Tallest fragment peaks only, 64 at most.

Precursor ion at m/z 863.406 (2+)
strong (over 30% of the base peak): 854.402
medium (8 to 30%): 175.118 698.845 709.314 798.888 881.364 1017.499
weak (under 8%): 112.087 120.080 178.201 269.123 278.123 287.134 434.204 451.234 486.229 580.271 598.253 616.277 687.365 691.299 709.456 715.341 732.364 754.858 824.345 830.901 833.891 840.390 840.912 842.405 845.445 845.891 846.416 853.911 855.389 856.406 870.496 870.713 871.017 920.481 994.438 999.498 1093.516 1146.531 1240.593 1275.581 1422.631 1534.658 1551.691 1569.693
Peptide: EAERFVIGDEEFER, 0.99
PTMs: none
Elemental formula: C75H112N20O27
Calculated mass: 1724.8006 Da
Cleavages seen: 12 of 13
Order not shown by the fragments: A2-E3
What each peak is: 112.09 imm. R-NH3 | 120.08 imm. F | 175.12 y1+ | 287.13 y2-NH3+ | 434.20 y3-NH3+ | 451.23 y3+ | 486.23 b4+ | 580.27 y4+ | 616.28 b5-NH3+ | 691.30 y5-H2O+ | 698.85 y11++ | 709.31 y5+ | 715.34 b6-NH3+ | 732.36 b6+ | 754.86 y12-NH3++ | 798.89 y13++ | 824.35 y6+ | 845.45 b7+ | 854.40 precursor-H2O++ | 881.36 y7+ | 994.44 y8+ | 999.50 b9-H2O+ | 1017.50 b9+ | 1093.52 y9+ | 1146.53 b10+ | 1240.59 y10+ | 1275.58 b11+ | 1422.63 b12+ | 1534.66 b13-NH3+ | 1551.69 b13+

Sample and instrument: Fragmentation method: HCD. Origin: chemical peptide synthesis.